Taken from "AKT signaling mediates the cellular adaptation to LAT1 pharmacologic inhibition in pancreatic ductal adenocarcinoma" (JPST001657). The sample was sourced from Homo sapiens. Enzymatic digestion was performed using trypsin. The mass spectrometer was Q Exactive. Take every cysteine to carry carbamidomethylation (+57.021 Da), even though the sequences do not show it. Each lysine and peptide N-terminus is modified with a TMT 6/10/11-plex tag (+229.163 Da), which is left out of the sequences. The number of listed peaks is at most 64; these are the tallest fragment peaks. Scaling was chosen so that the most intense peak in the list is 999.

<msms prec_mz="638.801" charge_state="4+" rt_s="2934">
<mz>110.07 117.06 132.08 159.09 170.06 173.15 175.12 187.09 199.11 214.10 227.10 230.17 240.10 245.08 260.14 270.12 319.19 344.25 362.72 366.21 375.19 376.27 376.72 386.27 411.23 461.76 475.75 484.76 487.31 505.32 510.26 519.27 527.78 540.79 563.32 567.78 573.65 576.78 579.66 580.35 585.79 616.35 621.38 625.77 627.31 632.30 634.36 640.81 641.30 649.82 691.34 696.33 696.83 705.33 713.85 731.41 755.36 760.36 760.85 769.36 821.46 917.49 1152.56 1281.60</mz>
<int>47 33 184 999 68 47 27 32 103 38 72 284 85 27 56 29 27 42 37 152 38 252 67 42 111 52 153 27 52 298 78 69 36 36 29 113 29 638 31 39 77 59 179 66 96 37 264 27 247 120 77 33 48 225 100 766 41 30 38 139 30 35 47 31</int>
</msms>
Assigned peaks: 376.27 y1, 505.32 y2, 634.36 y3, 731.41 y4, 366.21 y4++, 917.49 y5, 386.27 b1, 580.35 b3, 376.72 b5++, 625.77 b9++, 487.31 y2-H2O, 616.35 y3-H2O, 563.32 b3-NH3, 821.46 b6-H3PO4, 411.23 b6-H3PO4++, 475.75 b7-H3PO4++, 519.27 b8-H3PO4++, 1152.56 b9-H3PO4, 576.78 b9-H3PO4++, 1281.60 b10-H3PO4, 641.30 b10-H3PO4++, 705.33 b11-H3PO4++, 769.36 b12-H3PO4++, 199.11 internal PE-CO, 227.10 internal PE, 245.08 internal DE, 110.07 H immonium, 159.09 W immonium, 230.17 tag ion
Proposed sequence: RGHTAS[+79.9663]ESDEQQWPEEK
ID confidence: 0.90
Formula: C99[13C]8H165N28[15N]2O40P
Calculated mass: 2551.1746 Da
Intensity explained: 72%
Species: Homo sapiens
Neutral mass: 2551.175 Da